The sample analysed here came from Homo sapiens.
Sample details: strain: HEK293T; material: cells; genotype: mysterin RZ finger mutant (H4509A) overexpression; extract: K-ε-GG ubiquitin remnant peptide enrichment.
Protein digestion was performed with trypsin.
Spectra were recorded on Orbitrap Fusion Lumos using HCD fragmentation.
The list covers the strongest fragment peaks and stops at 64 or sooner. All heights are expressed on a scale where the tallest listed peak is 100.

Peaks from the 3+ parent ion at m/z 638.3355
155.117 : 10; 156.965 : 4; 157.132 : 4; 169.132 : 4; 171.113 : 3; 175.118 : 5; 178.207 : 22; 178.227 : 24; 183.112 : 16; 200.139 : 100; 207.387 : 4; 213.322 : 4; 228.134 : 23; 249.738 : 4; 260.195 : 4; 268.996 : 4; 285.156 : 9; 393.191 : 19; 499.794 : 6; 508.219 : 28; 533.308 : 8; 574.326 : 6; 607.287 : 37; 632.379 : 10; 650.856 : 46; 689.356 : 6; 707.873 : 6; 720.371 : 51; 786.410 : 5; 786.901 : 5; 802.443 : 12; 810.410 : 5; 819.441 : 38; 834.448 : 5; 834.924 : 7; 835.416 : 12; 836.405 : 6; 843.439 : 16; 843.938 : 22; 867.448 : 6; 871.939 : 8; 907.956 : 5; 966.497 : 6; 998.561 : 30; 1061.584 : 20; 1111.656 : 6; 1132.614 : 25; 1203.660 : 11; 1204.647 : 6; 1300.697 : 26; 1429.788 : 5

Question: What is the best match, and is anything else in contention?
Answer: NIGVDNPAAK[GG]VLVDMSR
Certainty: 99%
Lower-ranked matches: none in contention

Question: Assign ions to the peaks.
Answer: 171.11 int IG, 175.12 y1, 200.14 a2, 228.13 b2, 285.16 b3, 393.19 y3, 508.22 y4, 607.29 y5, 650.86 y11^2, 707.87 y12^2, 720.37 y6, 819.44 y7, 834.92 y15-NH3^2, 843.44 y15^2, 843.94 y15^2 13C, 1061.58 y8, 1132.61 y9, 1203.66 y10, 1300.70 y11

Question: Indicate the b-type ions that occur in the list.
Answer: b2 and b3.